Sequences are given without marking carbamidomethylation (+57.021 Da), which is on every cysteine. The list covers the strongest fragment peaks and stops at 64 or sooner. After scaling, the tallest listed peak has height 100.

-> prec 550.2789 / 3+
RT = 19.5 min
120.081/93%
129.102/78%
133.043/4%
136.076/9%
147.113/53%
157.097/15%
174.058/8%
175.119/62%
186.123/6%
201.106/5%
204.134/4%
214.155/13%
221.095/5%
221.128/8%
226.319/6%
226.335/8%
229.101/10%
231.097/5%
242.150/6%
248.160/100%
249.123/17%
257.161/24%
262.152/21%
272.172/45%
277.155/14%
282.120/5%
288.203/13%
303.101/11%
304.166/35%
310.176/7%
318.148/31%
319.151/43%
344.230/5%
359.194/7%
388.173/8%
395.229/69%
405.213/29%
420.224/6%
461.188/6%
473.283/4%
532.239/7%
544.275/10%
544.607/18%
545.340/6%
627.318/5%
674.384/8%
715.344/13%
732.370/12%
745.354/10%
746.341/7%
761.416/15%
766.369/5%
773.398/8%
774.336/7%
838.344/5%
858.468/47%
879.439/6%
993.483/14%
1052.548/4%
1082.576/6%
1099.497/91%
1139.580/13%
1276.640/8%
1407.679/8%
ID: QLMHSGHPSEKEIR [high, 99%]
Monoisotopic mass: 1647.8151 Da | Bond coverage: 10 of 13 | Organism: Rattus norvegicus | Order taken from the database: Q1-L2, G6-H7, K11-E12
What each peak is:
175.119 y1
214.155 a2
242.150 b2
288.203 y2
544.275 precursor-H2O^3+
544.607 precursor-NH3^3+
545.340 y4
674.384 y5
761.416 y6
774.336 b7-NH3
858.468 y7
1052.548 y9
1139.580 y10
1276.640 y11
1407.679 y12

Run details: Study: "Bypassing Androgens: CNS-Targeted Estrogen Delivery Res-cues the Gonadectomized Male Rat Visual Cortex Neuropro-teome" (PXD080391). Biological source: Rattus norvegicus. The study asks how androgen deprivation by orchiectomy changes the visual cortex proteome of male Brown Norway rats. It also tests whether brain-targeted estradiol delivery from DHED prodrug eye drops reverses these changes. The discovery comparison is intact (naive) versus orchiectomized rats, n=5 each; a second set compares orchiectomized rats given DHED or vehicle eye drops for 21 days. Conditions of this sample: strain: Brown Norway; material: visual cortex; treatment: orchiectomy. The protease used was trypsin. The data come from Orbitrap Exploris 480.